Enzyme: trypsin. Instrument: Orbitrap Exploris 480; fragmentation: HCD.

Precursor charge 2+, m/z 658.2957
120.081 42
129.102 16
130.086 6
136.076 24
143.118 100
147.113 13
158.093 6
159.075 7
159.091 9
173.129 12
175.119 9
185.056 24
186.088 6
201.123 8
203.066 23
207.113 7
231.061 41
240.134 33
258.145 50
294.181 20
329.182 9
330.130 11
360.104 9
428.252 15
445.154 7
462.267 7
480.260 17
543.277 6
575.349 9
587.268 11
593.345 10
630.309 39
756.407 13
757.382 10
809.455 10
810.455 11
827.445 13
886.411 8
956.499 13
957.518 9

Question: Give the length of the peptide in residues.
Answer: The peptide has 10 residues.

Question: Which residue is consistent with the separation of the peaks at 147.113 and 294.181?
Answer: The interval measures 147.068 and matches phenylalanine (F), residue mass 147.068.

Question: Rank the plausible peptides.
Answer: DDEEAYLWFK (secure, 99%)

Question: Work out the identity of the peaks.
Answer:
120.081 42 F immonium
129.102 16 y1-H2O
130.086 6 y1-NH3
136.076 24 Y immonium
143.118 100 unassigned
147.113 13 y1
158.093 6 unassigned
159.075 7 unassigned
159.091 9 W immonium
173.129 12 unassigned
175.119 9 unassigned
185.056 24 unassigned
186.088 6 unassigned
201.123 8 unassigned
203.066 23 a2
207.113 7 unassigned
231.061 41 b2
240.134 33 unassigned
258.145 50 unassigned
294.181 20 y2
329.182 9 unassigned
330.130 11 internal EEA
360.104 9 b3
428.252 15 unassigned
445.154 7 internal DEEA
462.267 7 unassigned
480.260 17 y3
543.277 6 unassigned
575.349 9 unassigned
587.268 11 unassigned
593.345 10 y4
630.309 39 unassigned
756.407 13 y5
757.382 10 unassigned
809.455 10 unassigned
810.455 11 unassigned
827.445 13 y6
886.411 8 unassigned
956.499 13 unassigned
957.518 9 unassigned

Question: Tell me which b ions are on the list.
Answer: b2 and b3.

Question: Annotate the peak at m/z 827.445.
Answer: The ion y6 gives the peak at m/z 827.445; it corresponds to the last 6 residues (AYLWFK), charge 1+.

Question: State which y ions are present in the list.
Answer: y1, y2, y3, y4, y5 and y6.

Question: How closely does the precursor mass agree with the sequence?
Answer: The expected m/z is 658.2957, making the error 0.0 ppm.